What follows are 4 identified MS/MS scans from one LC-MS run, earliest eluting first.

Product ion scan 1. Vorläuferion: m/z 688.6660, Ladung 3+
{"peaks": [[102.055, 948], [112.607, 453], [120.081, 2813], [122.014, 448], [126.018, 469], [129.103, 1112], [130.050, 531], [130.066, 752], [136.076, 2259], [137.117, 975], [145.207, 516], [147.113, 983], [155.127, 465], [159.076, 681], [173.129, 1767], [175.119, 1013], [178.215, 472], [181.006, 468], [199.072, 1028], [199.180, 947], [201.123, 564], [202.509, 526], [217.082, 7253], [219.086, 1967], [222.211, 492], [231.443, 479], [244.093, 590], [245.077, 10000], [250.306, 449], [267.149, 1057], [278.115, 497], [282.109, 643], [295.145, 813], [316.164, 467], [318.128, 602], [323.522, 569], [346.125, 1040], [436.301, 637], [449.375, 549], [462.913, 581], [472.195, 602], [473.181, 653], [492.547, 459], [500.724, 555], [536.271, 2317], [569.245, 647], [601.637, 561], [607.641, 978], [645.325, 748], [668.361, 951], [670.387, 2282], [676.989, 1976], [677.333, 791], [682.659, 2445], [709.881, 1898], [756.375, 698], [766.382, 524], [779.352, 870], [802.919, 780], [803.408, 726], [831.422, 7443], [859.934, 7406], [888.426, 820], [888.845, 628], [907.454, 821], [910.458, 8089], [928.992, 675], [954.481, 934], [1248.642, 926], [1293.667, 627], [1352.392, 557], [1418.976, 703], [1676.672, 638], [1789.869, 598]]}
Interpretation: N[Deamidated]ETGGGEGIEVLKNEPYEK
Confidence: 0.99
Peak annotations:
245.077	b2
910.458	y17^2
831.422	y15^2
859.934	y16^2
217.082	a2
682.659	precursor-H2O^3
536.271	y4
136.076	Imm-Y
709.881	y12^2
129.103	y1-H2O
346.125	b3
147.113	y1
102.055	Imm-E
1248.642	y10
779.352	y6
907.454	y7
802.919	y14^2
130.066	y2-NH3^2
159.076	internal TG
318.128	a3
244.093	internal NE

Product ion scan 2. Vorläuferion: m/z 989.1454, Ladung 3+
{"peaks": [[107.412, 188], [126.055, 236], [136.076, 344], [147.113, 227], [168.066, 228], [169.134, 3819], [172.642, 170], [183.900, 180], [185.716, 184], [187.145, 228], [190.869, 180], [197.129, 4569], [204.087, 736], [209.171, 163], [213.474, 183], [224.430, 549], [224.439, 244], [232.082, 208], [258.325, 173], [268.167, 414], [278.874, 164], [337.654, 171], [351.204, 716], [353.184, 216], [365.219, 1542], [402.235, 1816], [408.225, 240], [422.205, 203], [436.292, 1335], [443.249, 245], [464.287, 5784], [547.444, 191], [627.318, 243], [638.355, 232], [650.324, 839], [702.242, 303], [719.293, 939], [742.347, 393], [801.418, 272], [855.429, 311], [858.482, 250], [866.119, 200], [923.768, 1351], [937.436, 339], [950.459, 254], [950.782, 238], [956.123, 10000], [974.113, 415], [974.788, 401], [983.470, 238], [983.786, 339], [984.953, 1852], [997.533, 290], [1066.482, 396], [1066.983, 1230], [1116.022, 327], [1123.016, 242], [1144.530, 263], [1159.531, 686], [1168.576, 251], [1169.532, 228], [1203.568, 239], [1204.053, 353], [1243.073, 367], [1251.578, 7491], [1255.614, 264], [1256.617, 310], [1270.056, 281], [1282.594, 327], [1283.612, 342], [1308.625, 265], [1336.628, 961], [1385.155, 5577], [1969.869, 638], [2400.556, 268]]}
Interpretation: VPPGLPSSVYPPSSGEDYGRDATAYPSAK
Confidence: 0.90
Peak annotations:
956.123	y28^3
1251.578	y24^2
464.287	b5
1385.155	y27^2
197.129	b2
169.134	a2
984.953	y19^2
402.235	y4
365.219	internal PPGL
923.768	y27^3
436.292	a5
1336.628	y26^2
650.324	y12^2
351.204	b4
1159.531	y22^2
268.167	internal PGL
1066.482	y20^2
1243.073	y24-NH3^2
136.076	Imm-Y
1116.022	y21^2
1282.594	b25^2
997.533	b10
983.470	precursor-NH3^3
147.113	y1

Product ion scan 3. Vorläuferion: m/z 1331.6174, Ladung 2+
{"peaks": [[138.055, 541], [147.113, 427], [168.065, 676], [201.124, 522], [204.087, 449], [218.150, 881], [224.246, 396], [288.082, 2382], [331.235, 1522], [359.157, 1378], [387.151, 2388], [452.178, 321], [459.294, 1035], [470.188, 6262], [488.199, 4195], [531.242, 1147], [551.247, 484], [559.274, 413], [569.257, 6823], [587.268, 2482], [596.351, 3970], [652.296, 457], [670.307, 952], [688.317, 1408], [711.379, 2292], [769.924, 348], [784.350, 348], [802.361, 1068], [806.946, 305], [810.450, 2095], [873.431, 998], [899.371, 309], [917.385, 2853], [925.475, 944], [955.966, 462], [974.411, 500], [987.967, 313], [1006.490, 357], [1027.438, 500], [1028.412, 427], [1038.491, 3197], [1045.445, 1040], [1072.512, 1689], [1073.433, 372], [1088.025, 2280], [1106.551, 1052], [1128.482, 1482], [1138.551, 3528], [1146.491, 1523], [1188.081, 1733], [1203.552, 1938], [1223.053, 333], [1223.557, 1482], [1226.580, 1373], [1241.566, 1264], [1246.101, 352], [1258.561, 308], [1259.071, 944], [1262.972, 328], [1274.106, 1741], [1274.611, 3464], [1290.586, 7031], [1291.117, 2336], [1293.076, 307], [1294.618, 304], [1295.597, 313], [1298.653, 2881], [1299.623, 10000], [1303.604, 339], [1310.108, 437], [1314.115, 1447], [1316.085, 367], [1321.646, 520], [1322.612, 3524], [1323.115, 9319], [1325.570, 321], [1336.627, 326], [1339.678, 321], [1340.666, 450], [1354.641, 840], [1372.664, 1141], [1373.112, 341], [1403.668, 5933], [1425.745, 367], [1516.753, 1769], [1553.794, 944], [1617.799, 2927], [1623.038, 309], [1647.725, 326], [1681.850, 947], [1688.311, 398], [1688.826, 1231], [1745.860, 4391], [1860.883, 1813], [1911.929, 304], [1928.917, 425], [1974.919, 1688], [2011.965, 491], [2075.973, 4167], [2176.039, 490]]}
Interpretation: DGDVTVTNDGATILSMM[Oxidation]DVDHQIAK
Confidence: 0.98
Peak annotations:
1299.623	precursor-CH4SO^2
1323.115	precursor-NH3^2
1290.586	y11
569.257	b6-H2O
470.188	b5-H2O
1403.668	y12
1745.860	y16
488.199	b5
2075.973	y19
596.351	y5
1138.551	y21^2
1322.612	precursor-H2O^2
1274.611	y24^2 isotope
1038.491	y19^2
1617.799	y14
917.385	b9
587.268	b6
387.151	b4
288.082	b3
711.379	y6
1088.025	y20^2
810.450	y7
1203.552	y10
1860.883	y17
1516.753	y13
1274.106	y24^2
1188.081	y22^2
1072.512	y9
1974.919	y18
1146.491	b12
331.235	y3
1128.482	b12-H2O
688.317	b7
359.157	a4
1226.580	y11-CH4SO
1241.566	b13-H2O
1688.826	y15
1372.664	b14
802.361	b8
1106.551	y21-CH4SO^2
1045.445	b11
459.294	y4
873.431	y16^2
670.307	b7-H2O
1681.850	y16-CH4SO
925.475	y8
1553.794	y14-CH4SO
218.150	y2
1354.641	b14-H2O
201.124	y2-NH3
974.411	b10
1027.438	b11-H2O
2011.965	y19-CH4SO
955.966	y18-CH4SO^2
1028.412	b11-NH3
147.113	y1
559.274	a6
1006.490	y19-CH4SO^2
784.350	b8-H2O
1223.053	b23^2
1339.678	y12-CH4SO
987.967	y18^2
899.371	b9-H2O
1258.561	b24^2

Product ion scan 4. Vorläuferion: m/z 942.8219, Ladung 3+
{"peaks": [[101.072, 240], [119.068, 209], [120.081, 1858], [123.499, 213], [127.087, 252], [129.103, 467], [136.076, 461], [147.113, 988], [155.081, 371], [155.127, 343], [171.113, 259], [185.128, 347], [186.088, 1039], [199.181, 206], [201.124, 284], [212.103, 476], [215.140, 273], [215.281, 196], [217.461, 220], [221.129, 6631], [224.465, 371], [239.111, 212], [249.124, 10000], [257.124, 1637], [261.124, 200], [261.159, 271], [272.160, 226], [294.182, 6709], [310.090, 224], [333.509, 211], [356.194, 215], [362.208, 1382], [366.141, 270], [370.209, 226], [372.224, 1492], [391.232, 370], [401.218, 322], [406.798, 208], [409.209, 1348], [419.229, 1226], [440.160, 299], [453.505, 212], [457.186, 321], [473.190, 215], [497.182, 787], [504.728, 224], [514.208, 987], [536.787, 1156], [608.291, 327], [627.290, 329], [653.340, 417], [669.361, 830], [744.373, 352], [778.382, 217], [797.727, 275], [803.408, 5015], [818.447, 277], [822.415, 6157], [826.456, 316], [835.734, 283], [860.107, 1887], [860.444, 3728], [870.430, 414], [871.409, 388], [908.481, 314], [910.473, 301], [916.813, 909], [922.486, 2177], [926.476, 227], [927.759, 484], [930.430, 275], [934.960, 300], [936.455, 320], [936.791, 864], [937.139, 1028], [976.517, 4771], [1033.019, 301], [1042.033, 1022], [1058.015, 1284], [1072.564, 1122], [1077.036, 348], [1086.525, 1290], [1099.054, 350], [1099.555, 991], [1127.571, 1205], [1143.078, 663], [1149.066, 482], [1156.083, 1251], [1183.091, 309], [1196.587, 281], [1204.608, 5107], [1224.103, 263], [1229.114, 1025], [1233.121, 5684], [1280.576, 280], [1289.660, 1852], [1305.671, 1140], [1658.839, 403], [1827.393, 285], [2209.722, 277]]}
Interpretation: TFIGPGGNMPGYLRPETAQGIFLN[Deamidated]FK
Confidence: 0.90
Peak annotations:
249.124	b2
294.182	y2
221.129	a2
822.415	y23^3
1233.121	y23^2
1204.608	y22^2
976.517	y17^2
860.444	y24^3 isotope
860.107	y24^3
120.081	Imm-F
1289.660	y24^2
257.124	internal AQG
362.208	b3
409.209	y3
1156.083	y21^2
419.229	b4
1127.571	y20^2
186.088	internal QG
937.139	precursor-NH3^3
1042.033	y18^2
147.113	y1
669.361	y5
212.103	internal GPG
129.103	y1-H2O
136.076	Imm-Y
155.081	internal GP
391.232	a4
744.373	b8
1099.054	y19^2
401.218	b4-H2O
457.186	internal PGGNM
261.159	internal FI
1224.103	y23-H2O^2
171.113	internal IG
127.087	internal GP-CO
101.072	Imm-Q
370.209	internal AQGI

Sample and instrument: The sample comes from Homo sapiens. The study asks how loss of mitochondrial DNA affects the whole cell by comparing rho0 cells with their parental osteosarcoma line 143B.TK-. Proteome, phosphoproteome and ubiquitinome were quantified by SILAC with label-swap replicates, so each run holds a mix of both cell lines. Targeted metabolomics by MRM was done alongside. Experimental condition: material: cells; strain: 143B.TK- and its rho0 derivative (mixed); method: SILAC labelling, Q Exactive; silac mix: rho0 cells versus parental 143B.TK- cells. Protease for the digest: trypsin. Fragmented using HCD.